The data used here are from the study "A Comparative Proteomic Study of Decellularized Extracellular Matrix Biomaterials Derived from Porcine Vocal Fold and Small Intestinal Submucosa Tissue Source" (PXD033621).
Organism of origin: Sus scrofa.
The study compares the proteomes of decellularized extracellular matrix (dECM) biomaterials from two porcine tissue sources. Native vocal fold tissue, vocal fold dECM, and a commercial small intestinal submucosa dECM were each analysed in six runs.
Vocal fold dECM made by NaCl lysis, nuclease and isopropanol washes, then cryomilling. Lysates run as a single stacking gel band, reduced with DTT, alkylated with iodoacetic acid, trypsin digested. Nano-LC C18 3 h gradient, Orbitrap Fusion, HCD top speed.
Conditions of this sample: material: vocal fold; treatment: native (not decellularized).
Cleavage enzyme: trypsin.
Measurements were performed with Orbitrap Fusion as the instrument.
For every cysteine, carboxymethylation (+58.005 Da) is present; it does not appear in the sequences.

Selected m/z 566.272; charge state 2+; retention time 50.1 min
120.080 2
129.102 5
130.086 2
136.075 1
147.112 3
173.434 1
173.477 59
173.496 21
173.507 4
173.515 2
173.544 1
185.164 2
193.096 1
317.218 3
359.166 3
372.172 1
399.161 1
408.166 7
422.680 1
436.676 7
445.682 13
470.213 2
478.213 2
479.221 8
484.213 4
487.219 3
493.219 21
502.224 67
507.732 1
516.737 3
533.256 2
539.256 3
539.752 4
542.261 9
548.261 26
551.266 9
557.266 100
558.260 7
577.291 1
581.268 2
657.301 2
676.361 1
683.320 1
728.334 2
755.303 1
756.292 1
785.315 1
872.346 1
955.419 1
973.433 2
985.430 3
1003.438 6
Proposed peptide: unassigned
Precursor neutral mass: 1130.529 Da